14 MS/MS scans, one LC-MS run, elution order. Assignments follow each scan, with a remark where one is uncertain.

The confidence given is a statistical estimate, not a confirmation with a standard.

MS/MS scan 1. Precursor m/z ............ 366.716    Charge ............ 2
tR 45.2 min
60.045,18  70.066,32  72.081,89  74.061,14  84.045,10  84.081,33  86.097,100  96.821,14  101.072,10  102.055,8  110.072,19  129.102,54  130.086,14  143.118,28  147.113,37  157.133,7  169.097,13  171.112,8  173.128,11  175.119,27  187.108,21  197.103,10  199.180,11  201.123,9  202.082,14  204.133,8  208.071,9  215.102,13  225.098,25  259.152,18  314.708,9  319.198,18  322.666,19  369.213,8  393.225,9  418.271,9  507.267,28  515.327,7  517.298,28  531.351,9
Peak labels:
mz,ion
86.10,immonium L/I
72.08,immonium V
129.10,y1-18
147.11,y1
84.08,immonium K-17
319.20,y3
60.05,a1
74.06,immonium T
130.09,y1-17
202.08,b2
201.12,y2-17
531.35,y5
418.27,y4
First choice: SNLVTAK 95%

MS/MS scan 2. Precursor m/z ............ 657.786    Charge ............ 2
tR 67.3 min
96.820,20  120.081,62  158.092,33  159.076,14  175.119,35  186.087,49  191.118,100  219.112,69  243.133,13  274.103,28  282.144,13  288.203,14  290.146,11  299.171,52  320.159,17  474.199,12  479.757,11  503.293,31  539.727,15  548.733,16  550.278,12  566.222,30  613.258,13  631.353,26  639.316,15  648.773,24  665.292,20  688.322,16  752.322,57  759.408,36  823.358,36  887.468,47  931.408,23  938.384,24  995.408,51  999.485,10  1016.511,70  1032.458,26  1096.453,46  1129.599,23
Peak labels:
mz,ion
191.12,a2
219.11,b2
120.08,immonium F
752.32,y6
995.41,y9
1096.45,y10
823.36,y7
175.12,y1
158.09,y1-17
566.22,y4
274.10,int(TGD)
1032.46,y10-64
648.77,precursor-18^2+
938.38,y8
931.41,y9-64
665.29,y5
320.16,b3
548.73,y10^2+
688.32,y6-64
539.73,y10-18^2+
159.08,int(TG)
613.26,y11-18^2+
474.20,b5-18
290.15,y2
First choice: AFTGDASVM(ox)EDR 99%

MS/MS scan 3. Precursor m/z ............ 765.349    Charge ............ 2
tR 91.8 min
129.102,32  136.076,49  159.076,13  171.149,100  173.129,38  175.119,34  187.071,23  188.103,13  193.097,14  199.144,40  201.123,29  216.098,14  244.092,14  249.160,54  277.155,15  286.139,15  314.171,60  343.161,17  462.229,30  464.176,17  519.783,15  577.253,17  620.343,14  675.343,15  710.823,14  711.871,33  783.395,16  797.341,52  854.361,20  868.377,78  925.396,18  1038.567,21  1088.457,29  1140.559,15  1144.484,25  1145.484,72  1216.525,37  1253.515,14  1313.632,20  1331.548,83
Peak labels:
mz,ion
171.15,a2
1331.55,y12
1145.48,y10
314.17,b3
797.34,y6
136.08,immonium Y
199.14,b2
1216.53,y11
175.12,y1
462.23,y4
1088.46,y9
187.07,int(DA)
854.36,y7
925.40,y8
464.18,int(AGYD(cam))
343.16,int(VDAG)
286.14,int(VDA)
244.09,int(DAG)
159.08,int(SA)
First choice: VVDAGYAGYD(cam)SAER 30%

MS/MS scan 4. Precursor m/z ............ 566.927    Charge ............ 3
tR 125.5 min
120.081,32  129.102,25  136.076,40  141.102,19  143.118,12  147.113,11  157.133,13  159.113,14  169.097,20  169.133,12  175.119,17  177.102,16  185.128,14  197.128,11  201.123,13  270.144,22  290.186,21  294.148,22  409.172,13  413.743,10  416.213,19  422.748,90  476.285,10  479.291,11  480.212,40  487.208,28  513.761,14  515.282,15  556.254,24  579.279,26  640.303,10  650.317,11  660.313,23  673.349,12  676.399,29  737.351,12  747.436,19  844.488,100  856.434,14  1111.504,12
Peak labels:
mz,ion
480.21,y4
136.08,immonium Y
120.08,immonium F
487.21,b3
579.28,y5
129.10,y1-18
294.15,y2
416.21,y4-64
515.28,y5-64
409.17,y3
673.35,y7-64
737.35,y7
650.32,y6
147.11,y1
First choice: YWHPFTESAVADM(ox)K isolated at M+1 99%

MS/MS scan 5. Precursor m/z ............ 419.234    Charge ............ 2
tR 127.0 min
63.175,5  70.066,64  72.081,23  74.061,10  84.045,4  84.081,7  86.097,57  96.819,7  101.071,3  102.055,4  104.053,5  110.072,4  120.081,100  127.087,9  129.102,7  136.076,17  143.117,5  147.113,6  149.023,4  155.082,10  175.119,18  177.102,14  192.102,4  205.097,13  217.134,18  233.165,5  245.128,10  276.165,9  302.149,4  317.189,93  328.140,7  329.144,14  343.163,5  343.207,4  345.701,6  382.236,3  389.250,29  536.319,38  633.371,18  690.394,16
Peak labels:
mz,ion
120.08,immonium F
317.19,y5^2+
70.07,immonium P
86.10,immonium L/I
536.32,y4
389.25,y3
633.37,y5
175.12,y1
217.13,int(PF-28)
690.39,y6
177.10,a2
205.10,b2
74.06,immonium T
245.13,int(PF)
155.08,int(GP)
127.09,int(GP-28)
276.17,y2
345.70,y6^2+
302.15,b3
First choice: FGPFLTR 99%

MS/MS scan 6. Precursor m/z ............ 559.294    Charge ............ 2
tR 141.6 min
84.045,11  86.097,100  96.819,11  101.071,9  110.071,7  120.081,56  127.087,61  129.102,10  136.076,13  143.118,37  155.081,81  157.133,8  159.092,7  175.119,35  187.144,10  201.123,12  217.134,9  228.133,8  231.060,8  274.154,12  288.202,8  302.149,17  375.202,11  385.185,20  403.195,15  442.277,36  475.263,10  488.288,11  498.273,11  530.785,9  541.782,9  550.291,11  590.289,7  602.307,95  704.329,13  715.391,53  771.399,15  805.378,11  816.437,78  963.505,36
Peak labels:
mz,ion
86.10,immonium L/I
602.31,y5
155.08,b2
816.44,y7
127.09,a2
120.08,immonium F
715.39,y6
442.28,y4
963.51,y8
175.12,y1
385.19,b4-18
302.15,b3
403.20,b4
274.15,a3
498.27,b5-18
550.29,precursor-18^2+
375.20,a4
530.79,y9^2+
288.20,y2
First choice: GPFTIC(cam)GPLR 99%

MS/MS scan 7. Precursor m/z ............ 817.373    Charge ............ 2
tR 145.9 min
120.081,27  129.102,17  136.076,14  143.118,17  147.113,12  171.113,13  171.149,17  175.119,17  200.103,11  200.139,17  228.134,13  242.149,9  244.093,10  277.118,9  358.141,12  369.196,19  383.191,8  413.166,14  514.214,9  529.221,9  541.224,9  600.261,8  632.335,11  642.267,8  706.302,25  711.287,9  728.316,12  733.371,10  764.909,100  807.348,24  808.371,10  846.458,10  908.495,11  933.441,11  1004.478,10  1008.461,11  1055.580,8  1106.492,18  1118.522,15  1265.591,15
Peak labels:
mz,ion
120.08,immonium F
706.30,y6
807.35,y7
200.14,a2
413.17,int(PEAD)
228.13,b2
728.32,b8
200.10,int(AAG)
808.37,precursor-18^2+
529.22,b5
277.12,y2-17
541.22,int(PEADQ)
600.26,b6
First choice: (cam)-GIADDAAGVTPEADQF 15% / GIAD(cam)DAAGVTPEADQF 10% / GIADD(cam)AAGVTPEADQF 10%

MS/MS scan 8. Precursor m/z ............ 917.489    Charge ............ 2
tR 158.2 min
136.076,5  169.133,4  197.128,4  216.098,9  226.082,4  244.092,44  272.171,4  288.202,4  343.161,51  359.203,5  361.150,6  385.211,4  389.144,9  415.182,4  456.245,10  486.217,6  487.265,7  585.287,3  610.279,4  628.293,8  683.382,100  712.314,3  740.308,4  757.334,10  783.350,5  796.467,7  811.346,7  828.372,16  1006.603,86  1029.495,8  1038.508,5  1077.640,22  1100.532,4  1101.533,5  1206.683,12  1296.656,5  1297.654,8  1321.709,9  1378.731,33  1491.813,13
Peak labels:
mz,ion
683.38,y7
1006.60,y10
343.16,b3
244.09,b2
1378.73,y14
1077.64,y11
828.37,b8
1491.81,y15
1206.68,y12
456.25,b4
757.33,b7
1321.71,y13
216.10,a2
628.29,b6
487.27,y5
796.47,y8
359.20,y3
1038.51,b10
610.28,b6-18
272.17,y2
226.08,b2-18
197.13,int(PV)
415.18,int(LGDE)
169.13,int(PV-28)
First choice: (cam)-GEVLGDEAPLIPVGASPR 60% / GE(cam)VLGDEAPLIPVGASPR 10%

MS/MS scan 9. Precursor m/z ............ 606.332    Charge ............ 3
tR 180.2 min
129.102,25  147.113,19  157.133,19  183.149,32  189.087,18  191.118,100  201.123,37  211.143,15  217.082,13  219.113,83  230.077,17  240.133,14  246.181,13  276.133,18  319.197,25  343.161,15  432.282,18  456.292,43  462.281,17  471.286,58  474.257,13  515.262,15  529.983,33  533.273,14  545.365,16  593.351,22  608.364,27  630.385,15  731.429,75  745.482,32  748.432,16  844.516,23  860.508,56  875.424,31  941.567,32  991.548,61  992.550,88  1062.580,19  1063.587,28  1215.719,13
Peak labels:
mz,ion
731.43,y7
471.29,y9^2+
941.57,y9
875.42,b9
129.10,y1-18
844.52,y8
147.11,y1
276.13,b2
462.28,y9-18^2+
230.08,int(GGD)
630.39,y6
343.16,int(LGGD)
515.26,b5-18
533.27,b5
246.18,y2
First choice: FQGTVLGGDPLTDVAVVK isolated at M+1 90%

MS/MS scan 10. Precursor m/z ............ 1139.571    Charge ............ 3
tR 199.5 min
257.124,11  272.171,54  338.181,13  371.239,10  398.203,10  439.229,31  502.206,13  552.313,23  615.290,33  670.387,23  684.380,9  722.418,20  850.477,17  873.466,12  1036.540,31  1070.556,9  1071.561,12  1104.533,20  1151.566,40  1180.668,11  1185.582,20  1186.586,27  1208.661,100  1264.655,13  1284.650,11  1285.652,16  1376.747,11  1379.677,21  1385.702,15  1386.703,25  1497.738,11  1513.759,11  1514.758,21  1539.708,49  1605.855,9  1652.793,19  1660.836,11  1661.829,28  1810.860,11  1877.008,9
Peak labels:
mz,ion
1208.66,b12
1539.71,y13
1151.57,y10
1036.54,y9
439.23,y3
552.31,y4
670.39,b6
1379.68,y12
1104.53,y20^2+
722.42,y6
1652.79,y14
850.48,y7
338.18,y2
1264.66,y11
873.47,b18-18^2+
1180.67,a12
1376.75,b14
1810.86,y16
398.20,int(PATQ)
1877.01,b19
1605.86,b16
First choice: TGIELRPGLDGVPATQSAIC(cam)DIDGEQGLLTYR isolated at M+1 90%

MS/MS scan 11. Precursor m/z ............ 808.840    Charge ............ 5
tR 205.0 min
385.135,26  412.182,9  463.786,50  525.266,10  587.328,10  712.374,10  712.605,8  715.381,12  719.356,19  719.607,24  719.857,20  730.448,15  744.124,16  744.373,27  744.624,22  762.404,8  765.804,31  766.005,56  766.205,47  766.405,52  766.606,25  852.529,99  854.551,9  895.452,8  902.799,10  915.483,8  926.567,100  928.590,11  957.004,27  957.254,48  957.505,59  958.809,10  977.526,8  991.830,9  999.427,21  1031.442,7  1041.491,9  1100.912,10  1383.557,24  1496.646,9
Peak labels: no ion series assigned
First choice: not identified

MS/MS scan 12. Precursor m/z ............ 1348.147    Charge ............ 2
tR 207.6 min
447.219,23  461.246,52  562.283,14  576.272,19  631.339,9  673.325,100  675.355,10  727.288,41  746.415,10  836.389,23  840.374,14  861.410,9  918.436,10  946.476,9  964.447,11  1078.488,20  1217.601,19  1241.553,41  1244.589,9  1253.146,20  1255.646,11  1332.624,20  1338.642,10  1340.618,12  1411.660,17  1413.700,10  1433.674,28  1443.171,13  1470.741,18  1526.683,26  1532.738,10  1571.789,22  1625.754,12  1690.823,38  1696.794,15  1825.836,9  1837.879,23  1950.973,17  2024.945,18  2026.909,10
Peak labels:
mz,ion
727.29,b7-17
1690.82,y17
1433.67,y14
1837.88,y18
1332.62,y13
1217.60,y12
1950.97,y19
840.37,b8-17
562.28,y5
1532.74,y15
675.36,y6
1338.64,precursor-18^2+
746.42,y7
1244.59,b12-17
946.48,y9
First choice: QTGEDNVLFGTVTN(deam)GDVAEAIQDATK isolated at M+1 90%

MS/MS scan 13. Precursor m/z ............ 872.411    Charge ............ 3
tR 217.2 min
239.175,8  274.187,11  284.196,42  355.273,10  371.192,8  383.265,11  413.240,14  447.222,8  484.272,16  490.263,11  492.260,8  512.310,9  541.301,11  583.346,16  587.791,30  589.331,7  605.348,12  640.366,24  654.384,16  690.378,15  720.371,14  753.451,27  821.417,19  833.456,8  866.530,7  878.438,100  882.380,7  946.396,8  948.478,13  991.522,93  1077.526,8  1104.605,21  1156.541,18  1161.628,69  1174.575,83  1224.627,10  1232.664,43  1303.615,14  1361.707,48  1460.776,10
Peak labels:
mz,ion
1174.58,y10
587.79,y10^2+
1303.62,y11
720.37,y6
948.48,y8
605.35,y5
274.19,y2
492.26,y4
833.46,y7
371.19,int(QLE)
1077.53,y9
882.38,b8
First choice: TMC(cam)TFLGASTQLEPEDLDLSMVR isolated at M+1 90%

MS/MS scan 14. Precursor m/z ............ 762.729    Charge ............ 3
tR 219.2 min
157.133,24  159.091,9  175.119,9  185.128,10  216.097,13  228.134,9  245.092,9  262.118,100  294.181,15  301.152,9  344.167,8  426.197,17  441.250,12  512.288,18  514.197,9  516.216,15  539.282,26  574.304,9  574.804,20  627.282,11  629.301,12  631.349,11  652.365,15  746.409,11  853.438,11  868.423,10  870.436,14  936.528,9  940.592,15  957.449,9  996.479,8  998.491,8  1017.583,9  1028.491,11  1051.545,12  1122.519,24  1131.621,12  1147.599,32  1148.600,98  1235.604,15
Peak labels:
mz,ion
1122.52,y10
157.13,a2
512.29,y4
294.18,y2
1235.60,y11
441.25,y3
185.13,b2
First choice: ALPDGGVIINTLN(-nh3)GDQNVAFFK 20% / ALPDGGVIINTLNGDQN(-nh3)VAFFK 15%

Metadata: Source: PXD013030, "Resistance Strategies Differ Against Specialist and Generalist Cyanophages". Recorded for this sample: organism: Synechococcus; treatment: cyanophage infection. Proteolytic enzyme: trypsin. Peptides were fragmented with HCD and the spectra were recorded on Q Exactive.